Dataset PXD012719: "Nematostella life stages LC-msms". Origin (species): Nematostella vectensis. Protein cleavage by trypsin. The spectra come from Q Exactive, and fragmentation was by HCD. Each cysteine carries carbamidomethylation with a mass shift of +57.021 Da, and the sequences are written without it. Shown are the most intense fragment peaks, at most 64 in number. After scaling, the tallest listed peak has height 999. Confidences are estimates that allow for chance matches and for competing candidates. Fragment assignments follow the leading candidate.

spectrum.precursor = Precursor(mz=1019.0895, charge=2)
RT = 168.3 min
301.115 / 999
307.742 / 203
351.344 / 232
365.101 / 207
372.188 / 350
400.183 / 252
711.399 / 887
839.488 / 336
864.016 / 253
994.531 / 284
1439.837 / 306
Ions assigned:
y13	1439.837
b3	301.115
b4	400.183
b7	711.399
y3-NH3	372.188
b10-NH3	994.531
Interpretation: ANDVVVLTAQILLNALQNK [60%]
Measured neutral mass: 2036.164 Da